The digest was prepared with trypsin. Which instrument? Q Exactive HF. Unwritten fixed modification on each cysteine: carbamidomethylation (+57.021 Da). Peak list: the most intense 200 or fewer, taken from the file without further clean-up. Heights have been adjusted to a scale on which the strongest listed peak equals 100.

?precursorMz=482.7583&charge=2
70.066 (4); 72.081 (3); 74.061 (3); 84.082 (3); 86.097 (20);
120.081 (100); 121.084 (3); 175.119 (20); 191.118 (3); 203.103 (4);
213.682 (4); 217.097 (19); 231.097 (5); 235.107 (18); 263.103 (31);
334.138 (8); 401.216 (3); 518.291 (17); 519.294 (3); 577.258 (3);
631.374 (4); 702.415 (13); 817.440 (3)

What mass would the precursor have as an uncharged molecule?
Neutral mass = 2 × (m/z − 1.00728) = 963.502 Da.

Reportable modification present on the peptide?
No.

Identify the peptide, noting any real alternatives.
FDALTLER
Match probability: 99%

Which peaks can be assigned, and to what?
74.061 = imm. T | 86.097 = imm. L/I | 120.081 = imm. F | 121.084 = imm. F isotope | 175.119 = y1 | 235.107 = a2 | 263.103 = b2 | 334.138 = b3 | 518.291 = y4 | 519.294 = y4 isotope | 631.374 = y5 | 702.415 = y6 | 817.440 = y7

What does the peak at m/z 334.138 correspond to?
The peak at m/z 334.138 comes from b3, that is, the first 3 residues (FDA), charge 1+.

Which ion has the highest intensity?
m/z: 120.081 | Ion: imm. F | Description: the immonium ion of phenylalanine

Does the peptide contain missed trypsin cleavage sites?
None were missed.

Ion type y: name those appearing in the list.
y1, y4, y5, y6 and y7.